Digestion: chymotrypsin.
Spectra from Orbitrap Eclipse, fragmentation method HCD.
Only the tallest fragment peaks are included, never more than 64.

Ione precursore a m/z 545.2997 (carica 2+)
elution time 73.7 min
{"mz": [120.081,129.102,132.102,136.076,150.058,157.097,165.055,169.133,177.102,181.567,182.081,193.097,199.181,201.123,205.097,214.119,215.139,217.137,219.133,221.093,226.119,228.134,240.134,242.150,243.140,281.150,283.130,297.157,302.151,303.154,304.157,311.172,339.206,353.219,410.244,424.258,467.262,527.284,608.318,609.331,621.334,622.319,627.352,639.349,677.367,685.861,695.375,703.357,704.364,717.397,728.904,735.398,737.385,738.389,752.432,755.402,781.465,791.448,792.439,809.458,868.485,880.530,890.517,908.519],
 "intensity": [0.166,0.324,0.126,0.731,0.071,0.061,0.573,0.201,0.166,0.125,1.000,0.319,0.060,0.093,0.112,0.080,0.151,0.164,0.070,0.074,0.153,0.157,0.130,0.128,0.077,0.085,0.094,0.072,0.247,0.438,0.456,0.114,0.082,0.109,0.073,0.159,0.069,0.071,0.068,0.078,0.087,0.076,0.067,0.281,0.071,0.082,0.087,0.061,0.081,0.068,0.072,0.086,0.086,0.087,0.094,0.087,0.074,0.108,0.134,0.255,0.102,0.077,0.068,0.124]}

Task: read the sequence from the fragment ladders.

A precursor at m/z 545.2997 with charge 2+ means a neutral mass of 1088.585 Da.

y ions: C-terminus first, starting mass water plus a proton (19.018):
y1 182.081: +163.063 = Y
y2 281.150: +99.069 = V
y 737.385: +456.235 = unidentified residues
Remainder from the last y ion to MH+: 352.21 = unidentified residues

The b series is read from the N-terminus and starts from a proton (1.007):
b 240.134: +239.127 = unidentified residues
b 353.219: +113.085 = L/I
b 424.258: +71.039 = A
b 639.349: +215.091 = possibly N + T, or Q + S
b 752.432: +113.083 = L/I
b 809.458: +57.026 = G
b 908.519: +99.061 = V
From: last b ion; to: whole peptide (MH+ - H2O); difference: 163.06 = Y

Putting the steps together: (239.127 Da)LA(215.091 Da)LGVY. This is not a full sequence. L stands for leucine or isoleucine, which have the same mass.

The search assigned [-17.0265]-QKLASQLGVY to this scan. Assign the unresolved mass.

[-17.0265]-QK accounts for the 239.127 gap (calc. 239.127).
SQ accounts for the 215.091 gap (calc. 215.091).
Whole peptide: calculated 1088.587 Da, measured 1088.585.

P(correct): 99%
Peak labels: imm. Y 136.076, y1 182.081, b2 240.134, y2 281.150, b6-H2O++ 311.172, b3 353.219, b4 424.258, b6-H2O 621.334, b6-NH3 622.319, b6 639.349, b7-NH3 735.398, y7 737.385, b7 752.432, b8-H2O 791.448, b8 809.458, a9 880.530, b9-H2O 890.517, b9 908.519